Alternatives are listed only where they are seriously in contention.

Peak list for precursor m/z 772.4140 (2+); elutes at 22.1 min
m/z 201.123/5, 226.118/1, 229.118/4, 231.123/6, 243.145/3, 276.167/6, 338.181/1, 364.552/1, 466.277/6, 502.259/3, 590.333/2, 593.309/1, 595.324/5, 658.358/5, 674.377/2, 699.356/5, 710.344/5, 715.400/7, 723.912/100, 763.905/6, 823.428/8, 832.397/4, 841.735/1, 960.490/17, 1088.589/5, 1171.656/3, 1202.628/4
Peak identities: 201.123: a2+ | 229.118: b2+ | 466.277: y3+ | 593.309: y9-NH3++ | 595.324: y4+ | 658.358: y10++ | 699.356: b11++ | 710.344: y5+ | 763.905: p-NH3++ | 823.428: y6+ | 960.490: y7+ | 1088.589: y8+ | 1202.628: y9+
Possible peptides:
1. EVLNKHIDEYRK, 99%
Monoisotopic mass: 1542.8154 Da
Error: -1.3 ppm
Matched intensity: 35%
Backbone bonds with an ion: 9 of 11
Precursor neutral mass: 1542.813 Da
Order taken from the database: E1-V2, Y10-R11

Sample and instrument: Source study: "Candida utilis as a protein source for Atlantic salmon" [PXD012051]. The sample derives from Salmo salar. Sample details: material: blood plasma. Digest: trypsin. The experiment used Q Exactive as its mass spectrometer.